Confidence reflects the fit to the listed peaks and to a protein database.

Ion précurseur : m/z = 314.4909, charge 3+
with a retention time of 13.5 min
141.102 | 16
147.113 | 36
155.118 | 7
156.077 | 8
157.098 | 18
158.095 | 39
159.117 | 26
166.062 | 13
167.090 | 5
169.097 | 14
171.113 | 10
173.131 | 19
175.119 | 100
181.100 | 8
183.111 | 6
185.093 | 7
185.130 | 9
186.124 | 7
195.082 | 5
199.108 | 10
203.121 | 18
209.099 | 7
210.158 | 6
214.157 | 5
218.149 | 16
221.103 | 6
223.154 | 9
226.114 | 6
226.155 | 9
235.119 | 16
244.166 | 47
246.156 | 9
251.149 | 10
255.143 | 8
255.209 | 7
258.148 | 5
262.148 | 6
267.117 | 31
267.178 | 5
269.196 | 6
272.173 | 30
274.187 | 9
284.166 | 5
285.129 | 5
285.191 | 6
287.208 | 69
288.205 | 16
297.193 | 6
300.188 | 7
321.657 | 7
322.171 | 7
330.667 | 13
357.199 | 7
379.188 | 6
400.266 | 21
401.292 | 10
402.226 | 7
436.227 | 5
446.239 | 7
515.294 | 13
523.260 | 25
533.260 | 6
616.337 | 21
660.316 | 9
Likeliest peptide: SPPHSNFR
Probability: 0.98
Modifications: none
Precursor mass error: -0.7 ppm
Share of listed intensity explained: 25%
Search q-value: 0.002
Precursor neutral mass: 940.451 Da
Stretches of unproven order: S1-P2, N6-F7
Interpreted peaks: 157.098 -> a2, 158.095 -> y1-NH3, 175.119 -> y1, 185.093 -> b2, 321.657 -> y5-H2O²⁺, 330.667 -> y5²⁺, 379.188 -> y6²⁺, 436.227 -> y3, 523.260 -> y4, 660.316 -> y5

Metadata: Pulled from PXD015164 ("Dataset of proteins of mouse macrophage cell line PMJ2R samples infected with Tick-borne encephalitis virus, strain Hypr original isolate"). The study covers Mus musculus and Tick-borne encephalitis virus. Recorded for this sample: strain: PMJ2R macrophage cell line; material: cells; treatment: uninfected control; time: 2 days post infection; medium: RPMI 1640 with 10% fetal bovine serum. Protease: trypsin. The mass spectrometer was Q Exactive.